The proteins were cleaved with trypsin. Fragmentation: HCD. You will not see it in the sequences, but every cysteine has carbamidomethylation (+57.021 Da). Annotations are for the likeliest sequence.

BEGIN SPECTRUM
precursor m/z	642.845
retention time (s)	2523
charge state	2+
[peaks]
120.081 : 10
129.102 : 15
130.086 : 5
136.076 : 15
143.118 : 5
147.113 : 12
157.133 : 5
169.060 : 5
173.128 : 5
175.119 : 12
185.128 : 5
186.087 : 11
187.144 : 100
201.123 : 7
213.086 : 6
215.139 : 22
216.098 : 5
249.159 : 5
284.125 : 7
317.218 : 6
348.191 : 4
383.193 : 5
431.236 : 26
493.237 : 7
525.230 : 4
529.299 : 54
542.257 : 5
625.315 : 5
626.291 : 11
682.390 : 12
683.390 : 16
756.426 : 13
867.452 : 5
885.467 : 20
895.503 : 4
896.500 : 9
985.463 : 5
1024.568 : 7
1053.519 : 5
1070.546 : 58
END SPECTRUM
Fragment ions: y1-H2O+ = 129.10 | y1-NH3+ = 130.09 | y1+ = 147.11 | internal GQ = 186.09 | a2+ = 187.14 | internal PD = 213.09 | b2+ = 215.14 | internal PDA = 284.13 | y3+ = 317.22 | b4-NH3+ = 383.19 | y5+ = 529.30 | y7+ = 756.43 | y8-H2O+ = 867.45 | y8+ = 885.47 | y10-NH3+ = 1053.52 | y10+ = 1070.55
Best hit: TIGQENIPDAVK
Estimated probability: 99%
Mods: none
Elemental formula: C55H93N15O20
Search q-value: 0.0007
Neutral mass: 1283.675 Da